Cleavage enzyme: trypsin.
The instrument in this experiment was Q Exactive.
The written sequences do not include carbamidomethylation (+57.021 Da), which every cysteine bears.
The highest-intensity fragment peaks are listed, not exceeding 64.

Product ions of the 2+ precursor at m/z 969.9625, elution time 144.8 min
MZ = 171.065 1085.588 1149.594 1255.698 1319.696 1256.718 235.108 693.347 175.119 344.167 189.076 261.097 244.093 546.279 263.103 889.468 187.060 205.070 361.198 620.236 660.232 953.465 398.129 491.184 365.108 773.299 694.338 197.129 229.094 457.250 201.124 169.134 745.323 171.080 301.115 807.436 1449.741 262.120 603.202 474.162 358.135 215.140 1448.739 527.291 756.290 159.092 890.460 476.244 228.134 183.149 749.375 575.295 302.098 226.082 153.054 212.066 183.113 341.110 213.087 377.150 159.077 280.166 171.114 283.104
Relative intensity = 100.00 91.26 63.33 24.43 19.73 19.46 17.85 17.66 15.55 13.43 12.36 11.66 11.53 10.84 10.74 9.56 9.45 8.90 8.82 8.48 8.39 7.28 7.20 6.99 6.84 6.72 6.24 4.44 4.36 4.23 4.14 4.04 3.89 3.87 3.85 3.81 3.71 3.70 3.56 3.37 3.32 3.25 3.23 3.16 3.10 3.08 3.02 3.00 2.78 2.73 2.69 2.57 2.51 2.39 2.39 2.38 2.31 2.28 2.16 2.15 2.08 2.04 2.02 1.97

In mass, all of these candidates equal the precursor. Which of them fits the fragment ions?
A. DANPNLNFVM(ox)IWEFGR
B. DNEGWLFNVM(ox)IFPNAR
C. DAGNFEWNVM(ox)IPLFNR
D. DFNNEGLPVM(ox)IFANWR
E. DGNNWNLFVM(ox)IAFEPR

D fits best. The b and y ion matches total 3 for A, 2 for B, 3 for C, 13 for D and 1 for E.

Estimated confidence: confident, 99%
Identified fragments:
1085.588: y9-CH4SO
1149.594: y9
1255.698: y11-CH4SO
1319.696: y11
235.108: a2
693.347: y5
175.119: y1
344.167: y2-NH3
546.279: y4
263.103: b2
889.468: y7-CH4SO
361.198: y2
620.236: b5
660.232: b6-NH3
953.465: y7
491.184: b4
457.250: internal-LPVM(ox)
301.115: internal-NEG
1449.741: y12 isotope
603.202: b5-NH3
474.162: b4-NH3
358.135: internal-NNE
1448.739: y12
159.092: Imm-W
575.295: y9(2+)
377.150: b3
283.104: internal-NEG-H2O